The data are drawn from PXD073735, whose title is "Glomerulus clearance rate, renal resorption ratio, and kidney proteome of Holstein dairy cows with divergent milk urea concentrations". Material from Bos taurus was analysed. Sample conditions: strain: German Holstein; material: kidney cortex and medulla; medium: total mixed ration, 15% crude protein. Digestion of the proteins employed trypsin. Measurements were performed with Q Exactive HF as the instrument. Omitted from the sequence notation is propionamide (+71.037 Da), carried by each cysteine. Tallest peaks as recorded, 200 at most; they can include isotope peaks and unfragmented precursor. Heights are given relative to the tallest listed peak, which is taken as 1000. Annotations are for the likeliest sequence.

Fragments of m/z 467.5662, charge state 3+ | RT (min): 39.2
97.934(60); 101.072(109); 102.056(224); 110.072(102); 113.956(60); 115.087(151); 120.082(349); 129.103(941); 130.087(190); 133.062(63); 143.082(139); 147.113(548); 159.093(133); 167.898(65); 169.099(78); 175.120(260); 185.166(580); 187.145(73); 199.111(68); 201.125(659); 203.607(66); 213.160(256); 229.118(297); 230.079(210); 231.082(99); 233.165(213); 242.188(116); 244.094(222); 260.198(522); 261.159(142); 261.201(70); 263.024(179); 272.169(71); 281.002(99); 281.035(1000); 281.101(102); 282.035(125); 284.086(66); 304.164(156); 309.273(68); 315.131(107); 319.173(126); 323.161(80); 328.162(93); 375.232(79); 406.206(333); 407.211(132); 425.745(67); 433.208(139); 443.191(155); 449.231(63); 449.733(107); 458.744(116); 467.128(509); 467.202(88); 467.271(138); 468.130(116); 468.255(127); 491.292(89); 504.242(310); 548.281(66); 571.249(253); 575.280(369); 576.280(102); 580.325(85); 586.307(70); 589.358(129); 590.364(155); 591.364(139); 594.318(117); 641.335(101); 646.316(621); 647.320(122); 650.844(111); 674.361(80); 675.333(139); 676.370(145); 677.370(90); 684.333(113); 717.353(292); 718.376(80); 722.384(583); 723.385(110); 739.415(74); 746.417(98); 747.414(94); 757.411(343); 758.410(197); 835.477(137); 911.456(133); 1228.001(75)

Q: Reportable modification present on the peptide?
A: Nope.

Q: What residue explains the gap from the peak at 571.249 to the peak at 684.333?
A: Gap of 113.084 observed, consistent with residue mass 113.084 for leucine or isoleucine (L/I).

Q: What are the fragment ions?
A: y1 at 175.120, y2 at 304.164, y3 at 433.208, y4 at 504.242, y5 at 575.280, y6 at 646.316, y7 at 717.353, b2 at 244.094, b3 at 315.131, b4 at 443.191, b5 at 571.249, b6 at 684.333, int(QAQ) at 328.162, imm. Q at 101.072, imm. E at 102.056, y5 iso1 at 576.280, y6 iso1 at 647.320

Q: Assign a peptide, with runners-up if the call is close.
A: DQAQQLAAAAEER (confidence 0.90)